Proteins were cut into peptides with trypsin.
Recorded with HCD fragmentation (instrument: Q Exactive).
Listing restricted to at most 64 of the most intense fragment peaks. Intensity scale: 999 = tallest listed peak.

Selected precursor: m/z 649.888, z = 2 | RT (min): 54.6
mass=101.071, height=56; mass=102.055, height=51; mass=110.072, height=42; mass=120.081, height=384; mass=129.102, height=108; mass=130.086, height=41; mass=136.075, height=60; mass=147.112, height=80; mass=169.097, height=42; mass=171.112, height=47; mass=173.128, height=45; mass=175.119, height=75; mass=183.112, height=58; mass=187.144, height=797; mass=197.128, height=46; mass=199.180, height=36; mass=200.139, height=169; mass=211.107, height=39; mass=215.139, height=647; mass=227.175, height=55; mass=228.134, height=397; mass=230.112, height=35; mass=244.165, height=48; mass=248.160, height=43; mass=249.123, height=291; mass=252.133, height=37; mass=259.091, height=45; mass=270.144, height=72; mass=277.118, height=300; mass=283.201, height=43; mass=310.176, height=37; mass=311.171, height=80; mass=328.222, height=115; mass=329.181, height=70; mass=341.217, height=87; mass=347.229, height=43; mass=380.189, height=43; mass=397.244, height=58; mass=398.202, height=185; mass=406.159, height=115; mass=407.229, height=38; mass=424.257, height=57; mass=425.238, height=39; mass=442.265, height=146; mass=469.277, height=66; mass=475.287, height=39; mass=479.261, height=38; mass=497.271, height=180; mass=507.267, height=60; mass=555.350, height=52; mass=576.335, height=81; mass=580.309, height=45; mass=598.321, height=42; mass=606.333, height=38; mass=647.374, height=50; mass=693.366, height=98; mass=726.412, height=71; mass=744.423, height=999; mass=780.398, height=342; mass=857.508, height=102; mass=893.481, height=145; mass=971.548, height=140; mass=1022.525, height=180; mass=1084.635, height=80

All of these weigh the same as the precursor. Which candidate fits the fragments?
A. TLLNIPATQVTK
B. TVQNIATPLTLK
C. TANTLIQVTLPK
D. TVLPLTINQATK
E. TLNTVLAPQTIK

A
Matched b and y fragment ions: 14 for A, 2 for B, 2 for C, 2 for D and 4 for E.

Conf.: 99%
Interpreted peaks: 101.071 = immonium Q, 129.102 = y1-H2O, 130.086 = y1-NH3, 147.112 = y1, 169.097 = internal-PA, 187.144 = a2, 197.128 = b2-H2O, 199.180 = internal-LL-CO, 200.139 = internal-LN-CO, 215.139 = b2, 227.175 = internal-LL, 228.134 = internal-LN, 230.112 = internal-TQ, 248.160 = y2, 252.133 = internal-PAT-H2O, 270.144 = internal-PAT, 311.171 = internal-TQV-H2O, 328.222 = b3, 329.181 = internal-TQV, 341.217 = internal-LLN, 347.229 = y3, 398.202 = internal-PATQ, 424.257 = b4-H2O, 425.238 = b4-NH3, 442.265 = b4, 475.287 = y4, 497.271 = internal-PATQV, 555.350 = b5, 576.335 = y5, 598.321 = internal-PATQVT, 647.374 = y6, 726.412 = y7-H2O, 744.423 = y7, 857.508 = y8, 971.548 = y9, 1084.635 = y10